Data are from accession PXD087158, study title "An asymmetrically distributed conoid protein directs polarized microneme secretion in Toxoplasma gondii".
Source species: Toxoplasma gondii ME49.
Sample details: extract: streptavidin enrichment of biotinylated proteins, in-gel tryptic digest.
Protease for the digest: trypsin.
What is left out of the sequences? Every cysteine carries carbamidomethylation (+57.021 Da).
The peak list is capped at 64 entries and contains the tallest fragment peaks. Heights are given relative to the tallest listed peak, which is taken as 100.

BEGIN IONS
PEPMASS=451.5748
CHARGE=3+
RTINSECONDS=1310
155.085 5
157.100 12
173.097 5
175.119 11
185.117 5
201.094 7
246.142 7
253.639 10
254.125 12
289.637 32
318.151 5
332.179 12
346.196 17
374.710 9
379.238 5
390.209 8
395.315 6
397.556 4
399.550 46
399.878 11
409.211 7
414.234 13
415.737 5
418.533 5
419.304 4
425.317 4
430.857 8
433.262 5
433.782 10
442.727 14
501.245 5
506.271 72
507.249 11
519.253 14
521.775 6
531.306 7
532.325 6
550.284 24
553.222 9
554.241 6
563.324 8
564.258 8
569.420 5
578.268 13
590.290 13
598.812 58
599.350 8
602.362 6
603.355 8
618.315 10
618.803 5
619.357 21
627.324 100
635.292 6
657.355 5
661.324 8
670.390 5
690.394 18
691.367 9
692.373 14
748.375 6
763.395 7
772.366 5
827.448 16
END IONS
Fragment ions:
mz,ion
175.119,y1
506.271,y4
253.639,y4^2
619.357,y5
690.394,y6
827.448,y7
414.234,y7^2
521.775,y9^2
550.284,y10^2
598.812,y11^2
627.324,y12^2
157.100,b2
618.315,y12-H2O^2
618.803,y12-NH3^2
578.268,internal PGSQHA
Potential peptides:
1) VGPGSQHALPYAR: confident
PTMs: none | Chemical formula: C60H93N19O17 | Theoretical neutral mass: 1351.6997 Da | Bond coverage: 9 of 12 | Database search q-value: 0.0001 | Taxon: Toxoplasma gondii | Neutral mass: 1351.703 Da | Stretches of unproven order: S5-Q6, P10-A12